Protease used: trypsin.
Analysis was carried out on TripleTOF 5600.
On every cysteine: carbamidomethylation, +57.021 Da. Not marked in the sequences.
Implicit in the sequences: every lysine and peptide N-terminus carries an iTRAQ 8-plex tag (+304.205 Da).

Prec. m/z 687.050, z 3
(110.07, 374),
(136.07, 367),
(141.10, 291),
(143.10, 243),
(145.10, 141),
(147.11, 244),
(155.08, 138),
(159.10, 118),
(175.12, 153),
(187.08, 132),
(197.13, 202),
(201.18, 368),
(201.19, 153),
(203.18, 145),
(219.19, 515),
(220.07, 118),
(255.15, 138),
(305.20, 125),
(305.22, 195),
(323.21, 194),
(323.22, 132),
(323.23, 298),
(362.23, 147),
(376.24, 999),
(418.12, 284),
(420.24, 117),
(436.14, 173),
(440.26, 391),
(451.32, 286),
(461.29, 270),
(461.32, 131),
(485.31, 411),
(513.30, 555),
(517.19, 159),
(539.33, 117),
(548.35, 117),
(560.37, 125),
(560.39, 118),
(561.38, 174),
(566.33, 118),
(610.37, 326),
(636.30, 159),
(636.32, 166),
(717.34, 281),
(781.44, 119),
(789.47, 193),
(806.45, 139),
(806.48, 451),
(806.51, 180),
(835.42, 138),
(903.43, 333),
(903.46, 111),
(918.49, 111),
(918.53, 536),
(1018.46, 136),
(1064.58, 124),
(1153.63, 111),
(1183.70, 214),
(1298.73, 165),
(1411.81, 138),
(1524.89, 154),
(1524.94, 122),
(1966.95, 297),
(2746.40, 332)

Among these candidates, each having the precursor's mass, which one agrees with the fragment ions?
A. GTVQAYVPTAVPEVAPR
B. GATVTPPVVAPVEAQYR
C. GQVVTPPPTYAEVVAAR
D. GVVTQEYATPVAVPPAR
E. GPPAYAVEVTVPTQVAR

Best fit: D

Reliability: secure
Peak annotations:
175.12	y1
440.26	y4
539.33	y5
610.37	y6
806.48	y8
362.23	b1
461.29	b2
560.37	b3
789.47	b5
136.07	imm Y